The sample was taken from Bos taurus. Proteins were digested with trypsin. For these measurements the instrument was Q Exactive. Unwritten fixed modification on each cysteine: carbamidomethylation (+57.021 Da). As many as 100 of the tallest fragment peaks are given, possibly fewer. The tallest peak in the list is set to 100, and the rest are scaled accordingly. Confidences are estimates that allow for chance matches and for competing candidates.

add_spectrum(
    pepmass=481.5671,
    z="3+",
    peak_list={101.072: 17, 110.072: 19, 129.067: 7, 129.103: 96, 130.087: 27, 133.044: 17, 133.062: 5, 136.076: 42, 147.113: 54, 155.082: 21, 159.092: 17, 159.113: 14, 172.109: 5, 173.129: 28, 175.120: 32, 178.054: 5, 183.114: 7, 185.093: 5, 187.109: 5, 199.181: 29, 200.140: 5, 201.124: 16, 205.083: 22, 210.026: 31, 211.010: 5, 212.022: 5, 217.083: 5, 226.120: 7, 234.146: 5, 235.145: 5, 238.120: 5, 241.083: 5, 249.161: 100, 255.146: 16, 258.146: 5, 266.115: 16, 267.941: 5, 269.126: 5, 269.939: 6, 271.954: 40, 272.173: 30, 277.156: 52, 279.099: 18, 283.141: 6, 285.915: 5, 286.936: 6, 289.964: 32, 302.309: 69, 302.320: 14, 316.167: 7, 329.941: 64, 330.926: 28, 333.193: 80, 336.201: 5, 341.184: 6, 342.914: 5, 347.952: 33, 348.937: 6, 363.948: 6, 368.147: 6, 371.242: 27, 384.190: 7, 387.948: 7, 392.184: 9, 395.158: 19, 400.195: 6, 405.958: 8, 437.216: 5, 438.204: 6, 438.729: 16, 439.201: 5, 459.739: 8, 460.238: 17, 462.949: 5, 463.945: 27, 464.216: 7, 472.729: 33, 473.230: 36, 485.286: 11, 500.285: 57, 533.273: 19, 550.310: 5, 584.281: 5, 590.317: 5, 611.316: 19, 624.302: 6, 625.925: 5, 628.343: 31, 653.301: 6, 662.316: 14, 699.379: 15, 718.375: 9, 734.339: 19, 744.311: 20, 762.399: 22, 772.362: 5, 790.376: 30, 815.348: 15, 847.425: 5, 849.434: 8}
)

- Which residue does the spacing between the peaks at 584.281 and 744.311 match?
  Spacing 160.030 -> cysteine (C) with carbamidomethylation, residue mass 160.031.

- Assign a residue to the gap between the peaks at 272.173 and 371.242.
  The peaks are 99.069 apart, matching valine (V) with residue mass 99.068.

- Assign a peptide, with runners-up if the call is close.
  DQRPSCAQEVPR
Confidence in the match: very strong

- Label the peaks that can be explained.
    101.07 Imm-Q
  133.04 Imm-C(cam)
  175.12 y1
  255.15 y2-NH3
  272.17 y2
  371.24 y3
  400.20 b3
  500.29 y4
  584.28 b5
  611.32 y5-NH3
  628.34 y5
  699.38 y6
  744.31 b6
  815.35 b7

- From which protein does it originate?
  Sequestosome 1 (SQSTM1, A0A3Q1LVE4), residues 108 to 119.

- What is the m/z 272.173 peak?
  The ion y2 gives the peak at m/z 272.173; it corresponds to the last 2 residues (PR), charge 1+.

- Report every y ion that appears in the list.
  y1, y2, y3, y4, y5 and y6.

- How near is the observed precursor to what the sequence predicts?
  The mass error is +4.3 ppm, as the calculated m/z is 481.5650.